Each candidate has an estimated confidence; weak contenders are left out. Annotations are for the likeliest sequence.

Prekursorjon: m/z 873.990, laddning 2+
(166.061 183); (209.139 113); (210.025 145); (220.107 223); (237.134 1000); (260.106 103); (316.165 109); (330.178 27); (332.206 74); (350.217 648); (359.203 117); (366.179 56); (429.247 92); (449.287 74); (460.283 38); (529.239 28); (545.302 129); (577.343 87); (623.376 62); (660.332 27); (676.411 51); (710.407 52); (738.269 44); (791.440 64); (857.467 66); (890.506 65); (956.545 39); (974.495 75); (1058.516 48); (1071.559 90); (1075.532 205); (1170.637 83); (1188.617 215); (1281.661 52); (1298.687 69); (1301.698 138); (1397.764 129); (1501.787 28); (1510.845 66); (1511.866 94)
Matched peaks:
b2	237.134
b3	350.217
y12	1397.764
a2	209.139
y9	1071.559
b5	577.343
y10	1170.637
b3-H2O	332.206
b4	449.287
y11	1298.687
y13	1510.845
y7	857.467
b8	890.506
b7	791.440
y5	623.376
y11-NH3	1281.661
y6	710.407
b6	676.411
y8	956.545
Best candidate: VHIVQVDVFSSYILK - almost certain, 99%
Mods: none; Calculated monoisotopic mass: 1745.9716 Da; Intensity explained: 58%; Backbone bonds with an ion: 9 of 14; Protein's organism: Salmo salar; Neutral mass: 1745.965 Da; Order not fixed by the main ion series: V1-H2, S11-K15

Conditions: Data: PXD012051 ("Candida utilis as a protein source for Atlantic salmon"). This one is from Salmo salar. Recorded for this sample: material: blood plasma. Enzymatic digestion was performed using trypsin. The mass spectrometer used for acquisition was Q Exactive.